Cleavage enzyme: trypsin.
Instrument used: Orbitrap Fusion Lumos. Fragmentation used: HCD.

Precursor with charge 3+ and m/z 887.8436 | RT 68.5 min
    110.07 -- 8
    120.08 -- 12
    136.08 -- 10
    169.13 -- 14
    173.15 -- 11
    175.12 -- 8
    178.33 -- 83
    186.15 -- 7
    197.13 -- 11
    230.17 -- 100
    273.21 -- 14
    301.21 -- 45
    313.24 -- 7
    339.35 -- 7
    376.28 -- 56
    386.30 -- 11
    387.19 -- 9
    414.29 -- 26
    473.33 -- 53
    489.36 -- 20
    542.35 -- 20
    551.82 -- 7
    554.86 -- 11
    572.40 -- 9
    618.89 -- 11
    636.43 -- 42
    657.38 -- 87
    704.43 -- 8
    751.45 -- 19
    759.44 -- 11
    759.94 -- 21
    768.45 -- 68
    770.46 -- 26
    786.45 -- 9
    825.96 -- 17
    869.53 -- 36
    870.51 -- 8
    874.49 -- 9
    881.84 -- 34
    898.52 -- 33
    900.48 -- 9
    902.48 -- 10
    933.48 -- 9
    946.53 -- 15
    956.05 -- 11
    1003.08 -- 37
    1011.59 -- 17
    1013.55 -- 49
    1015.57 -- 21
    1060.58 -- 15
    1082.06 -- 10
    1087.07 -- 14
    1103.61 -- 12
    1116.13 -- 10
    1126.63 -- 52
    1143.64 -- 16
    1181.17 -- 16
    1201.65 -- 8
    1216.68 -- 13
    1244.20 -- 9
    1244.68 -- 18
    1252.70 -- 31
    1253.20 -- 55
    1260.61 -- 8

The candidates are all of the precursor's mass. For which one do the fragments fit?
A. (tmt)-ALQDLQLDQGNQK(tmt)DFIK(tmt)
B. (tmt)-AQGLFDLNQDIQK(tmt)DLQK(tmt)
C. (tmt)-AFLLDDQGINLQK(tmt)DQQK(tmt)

Choice A ((tmt)-ALQDLQLDQGNQK(tmt)DFIK(tmt)). Number of matched b and y ions: 25 for A, 4 for B and 5 for C.

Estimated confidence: 0.99
Fragment assignments:
- imm(F), 120.08
- whole tag, 230.17
- a1+, 273.21
- b1+, 301.21
- y1+, 376.28
- a2+, 386.30
- b2+, 414.29
- y2+, 489.36
- b3+, 542.35
- y5++, 554.86
- y6++, 618.89
- y3+, 636.43
- b4+, 657.38
- y8++, 704.43
- y4+, 751.45
- y9-H2O++, 759.44
- y9-NH3++, 759.94
- y9++, 768.45
- b5+, 770.46
- y10++, 825.96
- parent-H2O+++, 881.84
- b6+, 898.52
- y12++, 946.53
- b13++, 956.05
- y13++, 1003.08
- b7+, 1011.59
- b14++, 1013.55
- y14++, 1060.58
- b15++, 1087.07
- b8+, 1126.63
- b16++, 1143.64
- y16++, 1181.17